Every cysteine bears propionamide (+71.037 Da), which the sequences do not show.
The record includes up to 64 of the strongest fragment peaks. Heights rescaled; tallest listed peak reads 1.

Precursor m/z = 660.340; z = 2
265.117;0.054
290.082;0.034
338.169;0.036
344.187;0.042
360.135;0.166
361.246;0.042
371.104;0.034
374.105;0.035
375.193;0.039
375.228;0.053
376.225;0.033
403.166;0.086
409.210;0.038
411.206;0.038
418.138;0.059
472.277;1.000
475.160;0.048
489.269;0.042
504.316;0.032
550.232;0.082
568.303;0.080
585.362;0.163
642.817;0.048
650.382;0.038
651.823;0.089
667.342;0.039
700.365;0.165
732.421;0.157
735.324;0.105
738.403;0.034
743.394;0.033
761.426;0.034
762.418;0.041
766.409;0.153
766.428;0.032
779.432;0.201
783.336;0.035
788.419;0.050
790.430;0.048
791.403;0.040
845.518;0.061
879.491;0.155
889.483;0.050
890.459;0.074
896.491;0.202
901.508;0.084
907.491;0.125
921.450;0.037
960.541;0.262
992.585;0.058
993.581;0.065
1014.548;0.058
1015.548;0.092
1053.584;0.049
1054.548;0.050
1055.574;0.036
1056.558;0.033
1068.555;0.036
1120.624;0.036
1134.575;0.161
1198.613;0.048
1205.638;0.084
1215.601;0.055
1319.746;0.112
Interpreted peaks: 375.228 y3; 472.277 y4; 585.362 y5; 732.421 y6; 845.518 y7; 960.541 y8; 1134.575 y9; 1205.638 y10; 360.135 b3; 475.160 b4; 735.324 b6; 651.823 precursor-NH3^2; 290.082 int. CD; 403.166 int. CDL; 489.269 int. DLFI; 550.232 int. CDLF
Shortlist:
* NACDLFIPLDK - near certain
Molecular formula: C59H94N14O18S
Intensity explained: 46%
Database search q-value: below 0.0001
Protein's organism: Homo sapiens
Order taken from the database: L9-K11
Another precursor seems to contribute: GAAGALLVYDITR, 2+, precursor 660.38. Ions: 667.342 y5; 766.409 y6; 879.491 y7; 992.585 y8

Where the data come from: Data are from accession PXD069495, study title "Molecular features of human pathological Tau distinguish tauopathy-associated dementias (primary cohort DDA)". The biological source of the sample is Homo sapiens. Conditions of this sample: material: cerebral cortex; clinical group: chronic traumatic encephalopathy; extract: sarkosyl-insoluble fraction. Proteins were digested with trypsin. The mass spectrometer used for acquisition was timsTOF Pro.